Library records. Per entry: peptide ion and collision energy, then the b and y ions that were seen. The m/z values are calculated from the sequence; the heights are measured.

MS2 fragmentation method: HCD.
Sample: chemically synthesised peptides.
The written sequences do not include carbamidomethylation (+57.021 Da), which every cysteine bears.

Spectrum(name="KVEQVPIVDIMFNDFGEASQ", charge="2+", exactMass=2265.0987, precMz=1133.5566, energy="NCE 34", productMz=[147.076, 228.171, 234.108, 305.146, 357.213, 485.272, 491.210, 561.332, 584.340, 626.852, 638.278, 681.393, 753.305, 794.477, 814.921, 867.348, 893.545, 1008.572, 1121.656, 1252.697, 1399.765], y=[51, 6, 57, 13, 5, 11, 10, 10, 100, 3, 8, 4, 3, 29, 3, 3, 31, 30, 22, 20, 4], ann=["y1", "b2", "y2", "y3", "b3", "b4", "y5", "b10(2+)", "b5", "b11(2+)", "y6", "b6", "y7", "b7", "b14(2+)", "y8", "b8", "b9", "b10", "b11", "b12"])

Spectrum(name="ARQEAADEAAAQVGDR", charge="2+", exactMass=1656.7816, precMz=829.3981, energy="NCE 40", productMz=[175.119, 228.146, 290.146, 347.167, 356.204, 436.199, 446.236, 471.717, 485.247, 507.236, 542.755, 556.284, 574.294, 627.321, 645.331, 656.318, 716.369, 742.342, 742.348, 787.406, 793.880, 871.390, 916.448, 942.428, 1013.465, 1031.475, 1084.502, 1102.512, 1173.549, 1212.560, 1302.592, 1311.629, 1368.650, 1430.651, 1483.677], y=[100, 30, 4, 16, 7, 18, 14, 16, 18, 7, 1, 8, 8, 8, 14, 1, 12, 54, 54, 23, 2, 20, 38, 14, 14, 14, 12, 17, 20, 9, 10, 1, 1, 6, 9], ann=["y1", "b2", "y2", "y3", "b3", "b8(2+)", "y4", "b9(2+)", "b4", "b10(2+)", "b11(2+)", "b5", "y5", "b6", "y6", "b13(2+)", "y7", "b15(2+)", "b7", "y8", "y15(2+)", "b8", "y9", "b9", "b10", "y10", "b11", "y11", "y12", "b12", "y13", "b13", "b14", "y14", "b15"])

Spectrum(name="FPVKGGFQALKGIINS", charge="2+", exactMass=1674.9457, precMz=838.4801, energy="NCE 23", productMz=[220.093, 245.128, 333.177, 344.197, 472.282, 472.292, 503.282, 529.313, 615.853, 631.377, 666.885, 672.395, 716.420, 728.937, 733.403, 744.461, 764.946, 785.959, 815.499, 861.462, 932.499, 1045.583, 1147.647, 1173.678, 1204.668, 1332.763, 1343.783], y=[6, 11, 10, 13, 16, 16, 7, 7, 8, 17, 29, 55, 5, 100, 11, 4, 15, 65, 4, 7, 9, 18, 3, 13, 19, 5, 8], ann=["y2", "b2", "y3", "b3", "y9(2+)", "b4", "y5", "b5", "b12(2+)", "y6", "y13(2+)", "b13(2+)", "y14(2+)", "b14(2+)", "b7", "y7", "y15(2+)", "b15(2+)", "y8", "b8", "b9", "b10", "y11", "b11", "y12", "y13", "b13"])

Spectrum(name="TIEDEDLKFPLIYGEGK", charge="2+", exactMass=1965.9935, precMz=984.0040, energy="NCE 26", productMz=[147.113, 204.134, 215.139, 333.177, 344.182, 390.198, 459.209, 553.262, 588.251, 666.346, 703.278, 754.903, 812.417, 816.362, 876.483, 876.938, 1023.551, 1091.526, 1151.646, 1264.730, 1379.757, 1414.746, 1508.800, 1752.869], y=[8, 36, 23, 12, 13, 40, 10, 82, 9, 13, 33, 18, 29, 21, 94, 67, 100, 56, 42, 32, 15, 24, 9, 8], ann=["y1", "y2", "b2", "y3", "b3", "y4", "b4", "y5", "b5", "y6", "b6", "y13(2+)", "y14(2+)", "b7", "y8", "y15(2+)", "y9", "b9", "y10", "y11", "y12", "b12", "y13", "y15"])

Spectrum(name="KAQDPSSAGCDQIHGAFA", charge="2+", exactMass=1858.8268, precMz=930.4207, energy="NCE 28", productMz=[200.139, 237.123, 328.198, 365.182, 443.225, 502.241, 615.325, 623.262, 627.310, 679.804, 709.312, 714.342, 743.383, 748.333, 776.844, 785.379, 812.363, 830.855, 842.400, 858.410, 866.373, 885.897, 1002.431, 1018.441, 1075.463, 1117.458, 1146.500, 1233.532, 1245.516, 1320.564, 1358.600, 1417.616, 1495.659], y=[4, 4, 10, 1, 100, 44, 5, 6, 3, 3, 7, 5, 9, 41, 39, 8, 72, 4, 3, 4, 6, 46, 3, 2, 12, 9, 6, 4, 7, 2, 16, 24, 1], ann=["b2", "y2", "b3", "y4", "b4", "y5", "y6", "b12(2+)", "b6", "b13(2+)", "y14(2+)", "b7", "y7", "b14(2+)", "b15(2+)", "b8", "b16(2+)", "y16(2+)", "b9", "y8", "y17(2+)", "b17(2+)", "b10", "y9", "y10", "b11", "y11", "y12", "b12", "y13", "b13", "y14", "b14"])

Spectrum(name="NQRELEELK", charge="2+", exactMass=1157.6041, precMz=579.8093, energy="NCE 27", productMz=[147.113, 243.109, 260.197, 321.172, 385.693, 389.239, 399.210, 450.215, 458.759, 506.757, 518.282, 522.788, 528.253, 631.366, 641.337, 760.409, 770.379, 899.422, 916.510, 1012.506], y=[66, 4, 100, 1, 6, 18, 4, 24, 1, 5, 6, 5, 7, 4, 9, 3, 26, 95, 3, 46], ann=["y1", "b2", "y2", "b5(2+)", "b6(2+)", "y3", "b3", "b7(2+)", "y7(2+)", "b8(2+)", "y4", "y8(2+)", "b4", "y5", "b5", "y6", "b6", "b7", "y7", "b8"])

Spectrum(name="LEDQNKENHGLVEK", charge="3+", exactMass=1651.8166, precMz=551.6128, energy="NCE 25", productMz=[147.113, 243.134, 276.155, 341.698, 358.161, 375.224, 398.719, 463.241, 486.219, 486.225, 488.308, 527.288, 545.329, 554.755, 583.265, 584.309, 639.807, 648.339, 682.388, 689.341, 705.852, 753.863, 770.374, 796.431, 857.400, 925.474, 971.443], y=[9, 27, 3, 4, 4, 1, 5, 1, 3, 3, 1, 3, 10, 7, 3, 6, 10, 11, 3, 6, 100, 23, 40, 1, 4, 1, 1], ann=["y1", "b2", "y2", "y6(2+)", "b3", "y3", "y7(2+)", "y8(2+)", "b4", "b8(2+)", "y4", "y9(2+)", "y5", "b9(2+)", "b10(2+)", "y10(2+)", "b11(2+)", "y11(2+)", "y6", "b12(2+)", "y12(2+)", "b13(2+)", "y13(2+)", "y7", "b7", "y8", "b8"])

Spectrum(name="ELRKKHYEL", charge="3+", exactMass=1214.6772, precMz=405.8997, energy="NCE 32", productMz=[132.102, 243.134, 396.746, 399.235, 478.277, 487.283, 527.330, 542.799, 543.825, 655.425, 792.484], y=[100, 54, 28, 15, 55, 13, 18, 52, 9, 30, 9], ann=["y1", "b2", "b6(2+)", "b3", "b7(2+)", "y7(2+)", "b4", "b8(2+)", "y8(2+)", "b5", "b6"])

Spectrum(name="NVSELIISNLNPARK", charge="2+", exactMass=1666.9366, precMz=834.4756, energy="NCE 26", productMz=[147.113, 214.119, 301.151, 303.214, 430.193, 471.304, 543.277, 585.347, 619.883, 656.361, 684.404, 698.431, 727.920, 761.423, 769.445, 777.454, 812.474, 856.477, 899.506, 1012.590, 1083.604, 1125.674, 1197.647, 1238.758, 1367.801, 1454.833], y=[11, 41, 4, 6, 24, 53, 55, 23, 13, 53, 10, 14, 80, 11, 23, 8, 32, 7, 98, 100, 18, 61, 10, 30, 12, 33], ann=["y1", "b2", "b3", "y2", "b4", "y4", "b5", "y5", "y11(2+)", "b6", "y12(2+)", "y6", "y13(2+)", "b14(2+)", "b7", "y14(2+)", "y7", "b8", "y8", "y9", "b10", "y10", "b11", "y11", "y12", "y13"])

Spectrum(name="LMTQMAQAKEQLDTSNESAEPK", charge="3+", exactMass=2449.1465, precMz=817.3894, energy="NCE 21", productMz=[147.113, 244.166, 245.132, 346.180, 373.208, 444.245, 474.238, 481.725, 531.277, 539.238, 566.778, 595.780, 605.279, 630.807, 659.810, 660.320, 676.316, 687.349, 724.331, 744.863, 774.363, 788.378, 795.387, 804.374, 823.897, 838.903, 861.395, 875.411, 887.926, 923.445, 960.445, 962.443, 988.965, 1003.506, 1039.480, 1052.994, 1077.469, 1103.518, 1104.001, 1169.038, 1190.554, 1260.608], y=[3, 44, 32, 13, 6, 3, 13, 3, 9, 2, 2, 4, 19, 23, 4, 10, 8, 17, 8, 17, 20, 19, 14, 8, 21, 3, 24, 7, 28, 59, 5, 24, 50, 4, 3, 21, 38, 62, 100, 5, 14, 5], ann=["y1", "y2", "b2", "b3", "y3", "y4", "b4", "y9(2+)", "y5", "y10(2+)", "b10(2+)", "y11(2+)", "b5", "b11(2+)", "y12(2+)", "y6", "b6", "b12(2+)", "y13(2+)", "b13(2+)", "y7", "y14(2+)", "b14(2+)", "b7", "y15(2+)", "b15(2+)", "y8", "b8", "y16(2+)", "y17(2+)", "b17(2+)", "y9", "y18(2+)", "b9", "b19(2+)", "y19(2+)", "y10", "y20(2+)", "b20(2+)", "y21(2+)", "y11", "b11"])